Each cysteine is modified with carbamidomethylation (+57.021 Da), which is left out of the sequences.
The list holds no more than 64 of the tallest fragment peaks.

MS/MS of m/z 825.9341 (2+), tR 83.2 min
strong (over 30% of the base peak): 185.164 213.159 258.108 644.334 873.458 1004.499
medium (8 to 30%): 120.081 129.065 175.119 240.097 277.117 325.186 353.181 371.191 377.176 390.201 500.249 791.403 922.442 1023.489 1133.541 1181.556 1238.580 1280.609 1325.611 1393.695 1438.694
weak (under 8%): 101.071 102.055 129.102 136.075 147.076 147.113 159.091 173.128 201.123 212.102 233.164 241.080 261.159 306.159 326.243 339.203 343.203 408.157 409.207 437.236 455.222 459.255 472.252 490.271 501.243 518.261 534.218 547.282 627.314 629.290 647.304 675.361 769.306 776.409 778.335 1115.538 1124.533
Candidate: IVLSGGTTMFPGISDR (0.90)
PTMs: none
Elemental formula: C72H119N19O23S
Intensity explained: 36%
Bond coverage: 12 of 15
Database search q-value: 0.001
Protein match: Actin (AXG93_763s1210, A0A176WPQ5)
Taxon: Marchantia polymorpha
Precursor neutral mass: 1649.854 Da
Ion assignments: 175.12 y1 | 377.18 y3 | 547.28 y5 | 644.33 y6 | 791.40 y7 | 922.44 y8 | 1023.49 y9 | 1124.53 y10 | 1181.56 y11 | 1238.58 y12 | 1325.61 y13 | 1438.69 y14 | 213.16 b2 | 326.24 b3 | 472.25 y4-H2O | 627.31 y6-NH3 | 185.16 a2 | 120.08 immonium F

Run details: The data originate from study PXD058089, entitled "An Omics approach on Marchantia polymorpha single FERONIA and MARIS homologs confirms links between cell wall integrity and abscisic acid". The sample is from Marchantia polymorpha. Conditions of this sample: run type: fraction series; material: thallus with rhizoids; pooled conditions: Tak-1, Tak-2, Mpfer-1, Mpmri-1; extract: strong cation exchange fractionation; fraction: SCX fraction 8. Proteins were cut into peptides with trypsin. Spectra were recorded on Q Exactive Plus using HCD fragmentation.